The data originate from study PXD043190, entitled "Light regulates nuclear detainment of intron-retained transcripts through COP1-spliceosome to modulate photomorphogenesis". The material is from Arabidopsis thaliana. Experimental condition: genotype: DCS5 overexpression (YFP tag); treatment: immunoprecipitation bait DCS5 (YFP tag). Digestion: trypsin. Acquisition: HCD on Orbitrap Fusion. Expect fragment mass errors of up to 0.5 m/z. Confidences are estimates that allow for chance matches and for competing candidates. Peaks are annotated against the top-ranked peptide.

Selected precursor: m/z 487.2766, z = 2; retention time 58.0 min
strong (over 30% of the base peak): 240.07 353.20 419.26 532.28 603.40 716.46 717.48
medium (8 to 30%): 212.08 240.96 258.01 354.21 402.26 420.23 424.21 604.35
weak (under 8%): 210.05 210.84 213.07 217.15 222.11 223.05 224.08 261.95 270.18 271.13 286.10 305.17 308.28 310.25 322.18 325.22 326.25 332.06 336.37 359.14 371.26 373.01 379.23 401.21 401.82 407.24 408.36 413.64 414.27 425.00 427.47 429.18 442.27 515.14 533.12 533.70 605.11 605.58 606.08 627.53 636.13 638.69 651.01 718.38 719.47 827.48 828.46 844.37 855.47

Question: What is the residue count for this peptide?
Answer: A total of 8 residues.

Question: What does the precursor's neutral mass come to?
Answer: Subtract 1.00728 from the m/z and multiply the result by 2: 972.539 Da.

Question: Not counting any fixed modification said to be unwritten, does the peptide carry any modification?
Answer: No, nothing to report.

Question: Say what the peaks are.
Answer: [(322.18, "y2"), (419.26, "y3"), (532.28, "y4"), (603.40, "y5"), (716.46, "y6"), (258.01, "b2"), (371.26, "b3"), (442.27, "b4"), (305.17, "y2-NH3"), (401.21, "y3-H2O"), (402.26, "y3-NH3"), (827.48, "y7-NH3"), (240.07, "b2-H2O"), (353.20, "b3-H2O"), (424.21, "b4-H2O"), (420.23, "y3 13C"), (533.12, "y4 13C"), (604.35, "y5 13C"), (717.48, "y6 13C")]

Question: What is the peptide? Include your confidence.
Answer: {"EQLALPFR": 0.99}